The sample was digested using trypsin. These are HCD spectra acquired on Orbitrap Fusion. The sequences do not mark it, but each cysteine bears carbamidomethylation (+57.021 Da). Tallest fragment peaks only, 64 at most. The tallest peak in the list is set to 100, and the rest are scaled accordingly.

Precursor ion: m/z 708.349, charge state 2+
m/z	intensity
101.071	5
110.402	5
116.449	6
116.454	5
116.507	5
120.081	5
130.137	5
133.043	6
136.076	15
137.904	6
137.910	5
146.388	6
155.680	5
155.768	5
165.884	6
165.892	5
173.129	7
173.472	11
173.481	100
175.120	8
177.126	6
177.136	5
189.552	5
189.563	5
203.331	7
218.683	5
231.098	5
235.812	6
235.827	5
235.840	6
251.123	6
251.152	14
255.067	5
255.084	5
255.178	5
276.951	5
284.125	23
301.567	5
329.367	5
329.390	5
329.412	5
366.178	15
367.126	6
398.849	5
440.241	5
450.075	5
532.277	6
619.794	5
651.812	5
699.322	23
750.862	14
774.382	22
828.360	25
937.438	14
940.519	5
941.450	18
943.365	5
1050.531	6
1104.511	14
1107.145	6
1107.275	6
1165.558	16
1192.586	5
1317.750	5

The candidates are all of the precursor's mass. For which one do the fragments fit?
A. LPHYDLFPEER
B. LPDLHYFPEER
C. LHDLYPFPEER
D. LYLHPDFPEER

Answer: C
b and y ions matched in the spectrum: 2 for A, 2 for B, 8 for C and 2 for D.

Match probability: 0.99
Marked peaks:
120.081 → imm F
136.076 → imm Y
175.120 → y(1)+
251.152 → b(2)+
366.178 → b(3)+
651.812 → y(10)++
774.382 → y(6)+
937.438 → y(7)+
1050.531 → y(8)+
1165.558 → y(9)+
Apparently also in the isolation window: EECGFPADLYLEGSDQHR, 3+, precursor 708.31. Ions: y(3)+ 440.241, y(6)+ 699.322, y(7)+ 828.360, y(8)+ 941.450, y(9)+ 1104.511